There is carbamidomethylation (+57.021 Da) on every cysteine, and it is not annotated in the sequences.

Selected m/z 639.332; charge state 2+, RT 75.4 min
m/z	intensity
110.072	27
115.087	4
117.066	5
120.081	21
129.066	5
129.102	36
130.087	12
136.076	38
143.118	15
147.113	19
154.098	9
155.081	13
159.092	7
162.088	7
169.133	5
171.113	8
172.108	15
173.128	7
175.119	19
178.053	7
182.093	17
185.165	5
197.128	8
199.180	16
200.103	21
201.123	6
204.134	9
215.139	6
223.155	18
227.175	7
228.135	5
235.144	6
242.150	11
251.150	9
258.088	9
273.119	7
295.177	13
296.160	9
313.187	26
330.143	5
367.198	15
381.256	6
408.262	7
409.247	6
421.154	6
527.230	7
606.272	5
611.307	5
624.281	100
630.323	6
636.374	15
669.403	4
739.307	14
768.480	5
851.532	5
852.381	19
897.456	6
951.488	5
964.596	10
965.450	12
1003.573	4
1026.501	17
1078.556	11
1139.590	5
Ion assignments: y1 = 147.113, y2 = 204.134, y3 = 367.198, y4 = 527.230, y5 = 624.281, y6 = 739.307, y9 = 1078.556, b2 = 200.103, b3 = 313.187, y1-H2O = 129.102, y1-NH3 = 130.087, b2-H2O = 182.093, b3-H2O = 295.177, b3-NH3 = 296.160, b4-H2O = 408.262, b4-NH3 = 409.247, b6-H2O = 636.374, a2 = 172.108, precursor-H2O++ = 630.323, internal LI-CO = 199.180, internal LI = 227.175, internal PC = 258.088, internal PCY = 421.154, imm Y = 136.076
Candidate sequences:
1. QALILDPCYGK (prob. 0.99)
Modifications: only the fixed ones
Elemental formula: C57H92N14O17S
Theoretical neutral mass: 1276.6486 Da
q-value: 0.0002
Source protein: Protein-tyrosine-phosphatase (GEV33_009699, A0A8J6LBD8)
Neutral mass: 1276.649 Da
Order not shown by the fragments: Q1-A2

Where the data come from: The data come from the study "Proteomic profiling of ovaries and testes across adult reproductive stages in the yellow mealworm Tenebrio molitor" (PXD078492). Taxon: Tenebrio molitor. Sample details: material: ovary; time: 1 days post-eclosion. The protein sample was treated with trypsin for digestion. Setup: Q Exactive HF, HCD.